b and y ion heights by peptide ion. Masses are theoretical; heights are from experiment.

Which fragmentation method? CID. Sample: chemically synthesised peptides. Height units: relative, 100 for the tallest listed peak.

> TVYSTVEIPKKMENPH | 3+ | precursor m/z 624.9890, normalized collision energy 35
184.0899 1 y3++
201.1234 6 b2
253.1295 1 y2
314.1314 1 y5++
364.1867 1 b3
367.1725 1 y3
378.1789 1 y6++
442.2263 1 y7++
451.2187 1 b4
490.7527 2 y8++
496.2150 1 y4
547.2948 3 y9++
552.2664 2 b5
559.8082 1 b10++
611.8161 2 y10++
627.2555 1 y5
651.3348 1 b6
661.3503 3 y11++
689.3760 1 b12++
711.8741 7 y12++
753.8973 1 b13++
755.3505 25 y6
755.3901 25 y13++
780.3774 1 b7
810.9187 1 b14++
836.9218 100 y14++
859.4451 2 b15++
883.4454 1 y7
886.4560 1 y15++
893.4615 1 b8
980.4982 1 y8
990.5142 1 b9
1093.5823 1 y9
1118.6093 1 b10
1222.6249 1 y10
1422.7410 1 y12
1620.8302 1 b14

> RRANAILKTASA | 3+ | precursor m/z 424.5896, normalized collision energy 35
157.1084 1 b2++
177.0870 19 y2
192.6269 4 b3++
239.1370 1 y5++
248.1241 2 y3
249.6484 9 b4++
285.1670 6 b5++
313.2095 2 b2
349.1718 3 y4
352.2211 4 y7++
384.2466 10 b3
387.7396 2 y8++
398.2510 15 b7++
462.2985 79 b8++
477.2667 7 y5
480.2797 1 y10++
498.2896 15 b4
512.8223 16 b9++
548.3409 100 b10++
558.3302 3 y11++
569.3267 4 b5
590.3508 15 y6
591.8569 49 b11++
682.4107 1 b6
703.4349 2 y7
774.4720 2 y8
795.4948 1 b7
888.5149 1 y9
923.5897 1 b8

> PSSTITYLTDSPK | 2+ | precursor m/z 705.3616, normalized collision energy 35
244.1656 3 y2
272.1241 2 b3
331.1976 14 y3
373.1718 5 b4
412.2134 1 y7++
446.2245 5 y4
462.7373 1 y8++
486.2558 13 b5
519.2793 1 y9++
547.2722 14 y5
587.3035 5 b6
613.3192 1 y11++
660.3563 18 y6
750.3668 4 b7
823.4196 29 y7
863.4509 5 b8
924.4673 100 y8
964.4986 2 b9
1037.5514 22 y9
1079.5255 16 b10
1138.5990 13 y10
1166.5576 2 b11
1225.6311 28 y11
1263.6104 1 b12
1312.6631 12 y12

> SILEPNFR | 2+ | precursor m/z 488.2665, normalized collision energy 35
175.1190 1 y1
201.1234 31 b2
267.1452 1 y4++
314.2074 16 b3
322.1874 1 y2
331.6665 1 y5++
388.2085 38 y6++
436.2303 1 y3
443.2500 37 b4
533.2831 76 y4
540.3028 1 b5
654.3457 1 b6
662.3256 35 y5
775.4097 100 y6
801.4141 1 b7
888.4938 1 y7

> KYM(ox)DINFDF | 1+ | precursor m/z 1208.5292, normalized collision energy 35
428.1816 1 y3
439.2010 4 b3
542.2245 1 y4
554.2279 18 b4
655.3086 3 y5
667.3120 27 b5
770.3356 1 y6
781.3549 19 b6
917.3710 3 y7
928.4233 35 b7
1043.4503 100 b8
1080.4343 9 y8

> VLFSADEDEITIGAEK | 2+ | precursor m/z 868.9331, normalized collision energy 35
276.1554 4 y2
347.1925 12 y3
360.2282 7 b3
404.2140 75 y4
430.7398 1 y8++
447.2602 6 b4
488.2533 2 y9++
517.2980 29 y5
518.2973 11 b5
610.2881 2 y11++
618.3457 100 y6
633.3243 11 b6
689.3226 4 y13++
731.4298 31 y7
762.3668 96 b7
762.8569 96 y14++
819.3989 11 y15++
860.4724 30 y8
877.3938 2 b8
975.4993 42 y9
1006.4364 19 b9
1104.5419 31 y10
1119.5204 44 b10
1219.5688 97 y11
1220.5681 37 b11
1290.6060 38 y12
1333.6522 25 b12
1377.6379 52 y13
1390.6737 12 b13
1461.7108 10 b14
1524.7064 18 y14
1590.7534 7 b15
1637.7905 1 y15

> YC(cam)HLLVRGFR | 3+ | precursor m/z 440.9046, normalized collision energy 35
175.1190 1 y1
190.1080 1 y3++
268.1586 1 y4++
287.6258 1 b4++
317.6928 2 y5++
322.1874 1 y2
324.1013 12 b2
344.1678 1 b5++
374.2348 7 y6++
379.2088 1 y3
430.7769 18 y7++
461.1602 3 b3
471.7525 1 b7++
499.3063 100 y8++
500.2633 11 b8++
535.3099 1 y4
573.7975 1 b9++
574.2442 2 b4
579.3217 23 y9++
687.3283 1 b5
747.4624 1 y6
786.3967 1 b6
860.5465 1 y7
942.4978 1 b7

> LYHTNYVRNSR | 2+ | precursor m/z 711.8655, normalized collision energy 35
262.1510 9 y2
277.1547 2 b2
315.1557 1 b5++
316.1854 1 y5++
376.1939 26 y3
414.2136 58 b3
446.2216 2 b7++
454.7385 7 y7++
505.2623 17 y8++
515.2612 34 b4
524.2722 4 b8++
532.2950 10 y4
573.7917 100 y9++
581.2936 6 b9++
624.8096 12 b10++
629.3042 21 b5
631.3634 10 y5
655.3234 48 y10++
792.3675 17 b6
794.4268 14 y6
891.4359 94 b7
908.4697 16 y7
1009.5174 22 y8
1047.5370 20 b8
1146.5763 4 y9
1161.5800 12 b9
1248.6119 30 b10
1309.6396 1 y10

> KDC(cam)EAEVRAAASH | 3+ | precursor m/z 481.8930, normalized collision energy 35
157.5766 2 y3++
202.5836 1 b3++
228.6137 1 y5++
244.1292 4 b2
302.6234 1 b5++
367.1447 1 b6++
385.1830 3 y4
404.1598 1 b3
416.6789 1 b7++
420.7198 2 y8++
494.7295 2 b8++
533.2025 5 b4
565.7666 4 b10++
600.7750 24 y11++
601.2852 58 b11++
604.2396 3 b5
612.3212 6 y6
644.8011 55 b12++
658.2884 100 y12++
711.3896 5 y7
733.2821 40 b6
832.3505 1 b7
840.4323 4 y8
911.4694 5 y9
988.4517 1 b8
1040.5120 2 y10
1059.4888 1 b9
1130.5259 1 b10
1200.5426 1 y11
1201.5630 1 b11
1288.5950 1 b12